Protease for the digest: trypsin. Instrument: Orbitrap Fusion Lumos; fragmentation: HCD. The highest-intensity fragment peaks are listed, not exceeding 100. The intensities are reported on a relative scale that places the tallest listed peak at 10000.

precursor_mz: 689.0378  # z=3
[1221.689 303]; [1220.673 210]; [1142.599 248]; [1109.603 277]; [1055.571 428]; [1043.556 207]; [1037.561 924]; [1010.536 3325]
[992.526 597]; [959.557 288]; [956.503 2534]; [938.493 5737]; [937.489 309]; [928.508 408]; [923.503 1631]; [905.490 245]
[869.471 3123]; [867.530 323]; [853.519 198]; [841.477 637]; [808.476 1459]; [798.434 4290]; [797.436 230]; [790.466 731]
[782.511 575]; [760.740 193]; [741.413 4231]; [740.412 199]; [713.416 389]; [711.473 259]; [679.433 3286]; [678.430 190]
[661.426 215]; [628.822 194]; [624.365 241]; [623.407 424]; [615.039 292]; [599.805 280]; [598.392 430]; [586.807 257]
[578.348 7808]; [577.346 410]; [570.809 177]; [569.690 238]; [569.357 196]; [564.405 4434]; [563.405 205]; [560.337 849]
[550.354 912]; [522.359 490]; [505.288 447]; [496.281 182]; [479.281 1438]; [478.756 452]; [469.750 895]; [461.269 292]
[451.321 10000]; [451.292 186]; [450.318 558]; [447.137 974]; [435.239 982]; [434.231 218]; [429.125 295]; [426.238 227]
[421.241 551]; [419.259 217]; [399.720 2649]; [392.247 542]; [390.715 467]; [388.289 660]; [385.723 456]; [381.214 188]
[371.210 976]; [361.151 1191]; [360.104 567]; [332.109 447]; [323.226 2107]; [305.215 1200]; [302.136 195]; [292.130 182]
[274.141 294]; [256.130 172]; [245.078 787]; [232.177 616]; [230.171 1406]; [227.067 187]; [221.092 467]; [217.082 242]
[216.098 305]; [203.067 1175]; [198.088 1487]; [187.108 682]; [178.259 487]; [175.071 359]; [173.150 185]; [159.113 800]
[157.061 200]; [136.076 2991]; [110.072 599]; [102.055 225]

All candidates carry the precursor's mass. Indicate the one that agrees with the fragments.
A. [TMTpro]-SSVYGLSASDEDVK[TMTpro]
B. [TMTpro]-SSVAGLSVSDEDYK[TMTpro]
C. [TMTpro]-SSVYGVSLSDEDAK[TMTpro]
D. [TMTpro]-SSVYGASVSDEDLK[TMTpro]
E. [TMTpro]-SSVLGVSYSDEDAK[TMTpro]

D = [TMTpro]-SSVYGASVSDEDLK[TMTpro].

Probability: 0.99
Annotation: 102.06 = immonium E; 136.08 = immonium Y; 159.11 = int(SV-CO); 175.07 = int(SD-CO); 187.11 = int(SV); 198.09 = int(GAS-H2O); 203.07 = int(SD); 216.10 = int(GAS); 217.08 = int(DE-CO); 221.09 = int(YG); 227.07 = int(DE-H2O); 245.08 = int(DE); 256.13 = int(SVS-H2O); 274.14 = int(SVS); 292.13 = int(YGA); 302.14 = int(VSD); 305.22 = tag ion; 332.11 = int(SDE); 360.10 = int(DED); 392.25 = b1; 447.14 = int(SDED); 451.32 = y1; 461.27 = b2-H2O; 479.28 = b2; 550.35 = a3; 560.34 = b3-H2O; 564.41 = y2; 578.35 = b3; 661.43 = y3-H2O; 679.43 = y3; 713.42 = a4; 741.41 = b4; 790.47 = y4-H2O; 798.43 = b5; 808.48 = y4; 841.48 = a6; 869.47 = b6; 905.49 = y5-H2O; 923.50 = y5; 928.51 = a7; 938.49 = b7-H2O; 956.50 = b7; 992.53 = y6-H2O; 1010.54 = y6; 1037.56 = b8-H2O; 1055.57 = b8; 1109.60 = y7; 1142.60 = b9